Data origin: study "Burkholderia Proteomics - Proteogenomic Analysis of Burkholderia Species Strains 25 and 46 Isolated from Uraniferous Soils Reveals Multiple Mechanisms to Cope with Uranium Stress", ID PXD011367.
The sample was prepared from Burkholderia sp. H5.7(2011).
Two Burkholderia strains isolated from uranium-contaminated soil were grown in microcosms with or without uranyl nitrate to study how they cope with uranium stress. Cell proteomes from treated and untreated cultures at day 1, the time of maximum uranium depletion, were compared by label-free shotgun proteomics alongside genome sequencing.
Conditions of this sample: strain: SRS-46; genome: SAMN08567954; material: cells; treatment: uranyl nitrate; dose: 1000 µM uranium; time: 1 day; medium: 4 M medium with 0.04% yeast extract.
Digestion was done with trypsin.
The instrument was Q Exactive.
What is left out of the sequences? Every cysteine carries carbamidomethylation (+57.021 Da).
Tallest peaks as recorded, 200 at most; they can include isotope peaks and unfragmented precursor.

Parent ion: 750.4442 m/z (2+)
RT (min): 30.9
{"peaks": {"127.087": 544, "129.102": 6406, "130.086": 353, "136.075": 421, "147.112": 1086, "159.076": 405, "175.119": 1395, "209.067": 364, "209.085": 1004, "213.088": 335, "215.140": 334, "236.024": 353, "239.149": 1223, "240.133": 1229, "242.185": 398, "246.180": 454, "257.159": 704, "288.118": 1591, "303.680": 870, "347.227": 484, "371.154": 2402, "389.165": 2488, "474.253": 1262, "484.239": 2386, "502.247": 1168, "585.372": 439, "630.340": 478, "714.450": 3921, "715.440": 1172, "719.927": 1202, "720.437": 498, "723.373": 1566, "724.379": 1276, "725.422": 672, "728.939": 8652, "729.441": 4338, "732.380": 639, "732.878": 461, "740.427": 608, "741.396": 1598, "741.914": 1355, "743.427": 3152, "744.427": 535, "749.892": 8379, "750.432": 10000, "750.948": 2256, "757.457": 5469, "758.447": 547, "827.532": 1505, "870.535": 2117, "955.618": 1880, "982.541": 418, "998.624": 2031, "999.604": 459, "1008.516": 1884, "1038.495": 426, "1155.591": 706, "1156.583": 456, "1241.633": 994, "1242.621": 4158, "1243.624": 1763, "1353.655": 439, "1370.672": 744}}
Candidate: TGETIKIPAAK(+43.01)TVK
Est. probability: 90%
Theoretical neutral mass: 1498.8719 Da; Precursor mass error: +1.3 ppm; Source protein: Bacterial DNA-binding family protein (hupB, A0A081V8L5); Precursor neutral mass: 1498.874 Da; Order not fixed by the main ion series: T1-G2, P8-K11
Annotation:
ion	m/z
y1-18	129.10
y1-17	130.09
y1	147.11
b2	159.08
int(PAA)	240.13
y2	246.18
b3	288.12
y3	347.23
b4-18	371.15
b4	389.17
a5	474.25
b5-18	484.24
b5	502.25
b6	630.34
b7-18	725.42
y7-17	740.43
b7	743.43
b7 M+1	744.43
y7	757.46
y8	870.54
y9	998.62